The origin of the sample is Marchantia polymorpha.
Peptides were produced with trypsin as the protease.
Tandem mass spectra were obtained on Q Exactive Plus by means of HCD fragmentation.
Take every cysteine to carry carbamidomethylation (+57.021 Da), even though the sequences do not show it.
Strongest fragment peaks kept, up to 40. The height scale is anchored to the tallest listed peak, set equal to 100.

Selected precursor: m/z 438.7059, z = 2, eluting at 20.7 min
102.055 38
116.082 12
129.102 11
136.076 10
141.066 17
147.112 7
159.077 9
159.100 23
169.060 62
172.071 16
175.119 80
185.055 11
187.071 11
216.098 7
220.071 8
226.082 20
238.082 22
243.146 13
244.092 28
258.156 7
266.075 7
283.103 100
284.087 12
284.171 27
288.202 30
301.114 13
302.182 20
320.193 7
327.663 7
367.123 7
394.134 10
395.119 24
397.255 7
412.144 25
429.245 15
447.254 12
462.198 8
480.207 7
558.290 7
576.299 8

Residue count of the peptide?
7 residues in total.

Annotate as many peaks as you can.
102.055 (a1) | 129.102 (y1-H2O) | 136.076 (imm(Y)) | 147.112 (y1) | 159.077 (a2) | 169.060 (b2-H2O) | 187.071 (b2) | 216.098 (a3) | 226.082 (b3-H2O) | 244.092 (b3) | 284.171 (y2)

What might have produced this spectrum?
EGGYWHK - 90%